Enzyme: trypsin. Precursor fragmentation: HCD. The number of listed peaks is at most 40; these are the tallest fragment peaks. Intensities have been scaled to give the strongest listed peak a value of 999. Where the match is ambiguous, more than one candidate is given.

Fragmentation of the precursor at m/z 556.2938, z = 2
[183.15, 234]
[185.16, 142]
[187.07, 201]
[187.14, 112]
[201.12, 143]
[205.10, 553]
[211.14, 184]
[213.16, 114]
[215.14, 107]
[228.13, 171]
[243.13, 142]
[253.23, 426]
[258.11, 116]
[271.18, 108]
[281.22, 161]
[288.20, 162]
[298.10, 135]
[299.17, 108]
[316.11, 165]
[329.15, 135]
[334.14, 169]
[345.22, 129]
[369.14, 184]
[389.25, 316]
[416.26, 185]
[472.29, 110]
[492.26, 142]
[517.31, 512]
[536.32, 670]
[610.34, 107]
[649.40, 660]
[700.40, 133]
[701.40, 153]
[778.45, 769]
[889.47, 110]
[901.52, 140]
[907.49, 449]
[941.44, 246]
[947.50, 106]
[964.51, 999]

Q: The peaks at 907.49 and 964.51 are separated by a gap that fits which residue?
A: Peak-to-peak difference 57.02; matches glycine (G), residue mass 57.02.

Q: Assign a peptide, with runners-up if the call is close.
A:
1. FGEELFTIR, probability 99%

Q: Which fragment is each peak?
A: [(288.20, "y2"), (389.25, "y3"), (536.32, "y4"), (649.40, "y5"), (778.45, "y6"), (907.49, "y7"), (964.51, "y8"), (205.10, "b2"), (334.14, "b3"), (271.18, "y2-NH3"), (889.47, "y7-H2O"), (187.07, "internal-GE"), (187.14, "internal-TI-CO"), (215.14, "internal-TI"), (243.13, "internal-EL"), (298.10, "internal-GEE-H2O"), (316.11, "internal-GEE")]

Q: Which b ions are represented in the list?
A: b2 and b3.

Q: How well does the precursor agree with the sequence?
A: Theoretical m/z 556.2928; mass error +1.9 ppm.